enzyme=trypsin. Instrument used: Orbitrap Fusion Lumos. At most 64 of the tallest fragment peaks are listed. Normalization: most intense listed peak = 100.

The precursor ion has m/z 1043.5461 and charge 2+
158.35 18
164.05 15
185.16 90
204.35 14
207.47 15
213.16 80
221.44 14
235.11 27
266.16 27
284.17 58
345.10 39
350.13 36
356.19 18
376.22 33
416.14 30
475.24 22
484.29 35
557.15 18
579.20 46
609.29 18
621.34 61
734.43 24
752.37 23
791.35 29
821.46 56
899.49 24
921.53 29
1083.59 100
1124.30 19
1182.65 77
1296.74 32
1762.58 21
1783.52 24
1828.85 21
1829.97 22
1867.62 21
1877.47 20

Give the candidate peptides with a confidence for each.
LVYADNDIVYVSIHSLHK [0.99]

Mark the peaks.
284.17 y2, 484.29 y4, 621.34 y5, 734.43 y6, 821.46 y7, 1083.59 y9, 1182.65 y10, 213.16 b2, 376.22 b3, 791.35 b7, 266.16 y2-H2O, 185.16 a2, 235.11 internal YA, 345.10 internal DND, 350.13 internal YAD, 416.14 internal ADND, 475.24 internal HSLH

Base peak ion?
m/z 1083.59 = y9; the last 9 residues (YVSIHSLHK), charge 1+.